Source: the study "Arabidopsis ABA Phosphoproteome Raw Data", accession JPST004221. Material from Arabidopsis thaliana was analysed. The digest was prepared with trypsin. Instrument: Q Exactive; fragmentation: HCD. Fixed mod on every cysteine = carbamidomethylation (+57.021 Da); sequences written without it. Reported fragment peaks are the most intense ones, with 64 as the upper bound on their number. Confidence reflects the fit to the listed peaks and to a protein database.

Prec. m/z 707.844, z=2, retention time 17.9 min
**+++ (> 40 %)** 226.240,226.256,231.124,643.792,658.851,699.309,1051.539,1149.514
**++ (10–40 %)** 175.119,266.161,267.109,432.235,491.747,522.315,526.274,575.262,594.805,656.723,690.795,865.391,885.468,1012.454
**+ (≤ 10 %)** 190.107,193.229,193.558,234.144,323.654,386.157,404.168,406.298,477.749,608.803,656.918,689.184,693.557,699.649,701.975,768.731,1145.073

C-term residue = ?
Arginine, R.

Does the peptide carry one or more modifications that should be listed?
Yes, it is modified: phosphorylation on S4.

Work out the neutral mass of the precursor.
By the relation M = (m/z − 1.00728) × 2, M is 1413.673 Da.

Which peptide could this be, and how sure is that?
KHPS[+79.9663]PEHPLHR (confidence 99%)

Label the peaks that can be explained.
658.85 -> precursor-H3PO4^2, 1051.54 -> y(9)-H3PO4, 1149.51 -> y(9), 643.79 -> y(10)^2, 575.26 -> y(9)^2, 266.16 -> b(2), 526.27 -> y(9)-H3PO4^2, 267.11 -> int(EH), 594.81 -> y(10)-H3PO4^2, 885.47 -> y(7), 522.32 -> y(4), 432.24 -> b(4)-H3PO4, 175.12 -> y(1), 477.75 -> y(8)-H3PO4^2

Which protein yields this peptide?
DDT domain-containing protein DDR4 (DDR4, F4IDY7), residues 429 to 439 (shared; other genes: 3).